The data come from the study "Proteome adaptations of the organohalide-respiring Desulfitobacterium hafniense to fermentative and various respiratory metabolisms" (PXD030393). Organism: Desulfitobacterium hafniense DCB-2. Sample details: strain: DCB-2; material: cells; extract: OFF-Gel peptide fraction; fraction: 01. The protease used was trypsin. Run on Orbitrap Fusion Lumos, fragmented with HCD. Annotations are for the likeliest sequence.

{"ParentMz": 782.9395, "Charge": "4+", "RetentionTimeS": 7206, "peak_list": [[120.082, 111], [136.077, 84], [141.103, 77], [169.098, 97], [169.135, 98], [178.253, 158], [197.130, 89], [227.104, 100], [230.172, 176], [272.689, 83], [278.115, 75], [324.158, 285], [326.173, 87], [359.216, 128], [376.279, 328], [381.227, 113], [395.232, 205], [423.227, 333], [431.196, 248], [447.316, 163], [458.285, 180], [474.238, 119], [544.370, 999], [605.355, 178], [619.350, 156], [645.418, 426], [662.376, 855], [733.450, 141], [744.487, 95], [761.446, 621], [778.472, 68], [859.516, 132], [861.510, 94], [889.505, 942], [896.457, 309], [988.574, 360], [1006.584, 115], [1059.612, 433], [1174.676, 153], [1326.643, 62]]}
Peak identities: y1 = 376.28 | y2 = 447.32 | y3 = 544.37 | y3++ = 272.69 | y4 = 645.42 | y5 = 744.49 | y6 = 859.52 | y7 = 1006.58 | y9 = 1174.68 | b1 = 359.22 | b2 = 458.29 | b3 = 605.36 | b4 = 662.38 | b5 = 761.45 | b6 = 889.51 | b7 = 988.57 | b8 = 1059.61 | a5 = 733.45 | a6 = 861.51 | AP-CO internal = 141.10 | AP internal = 169.10 | VP-CO internal = 169.14 | VP internal = 197.13 | PE internal = 227.10 | YN internal = 278.12 | PPE internal = 324.16 | PEV internal = 326.17 | PPEV internal = 423.23 | PAFD internal = 431.20 | PVYN internal = 474.24 | PPEVPV internal = 619.35 | imm. F = 120.08 | imm. Y = 136.08 | intact tag = 230.17
Top candidate: (+229.16)-EVFGVQVAPPEVPVYNPAFDVTPAK(+229.16) (0.99)
Modifications: a TMT 6/10/11-plex tag on the N-terminus and a TMT 6/10/11-plex tag on K25; Mass error: +9.2 ppm; Protein: Methylthioribose-1-phosphate isomerase (mtnA, B8FRM1); Position in protein: 294-318; Measured neutral mass: 3127.729 Da; Order taken from the database: P9-N16, P17-A18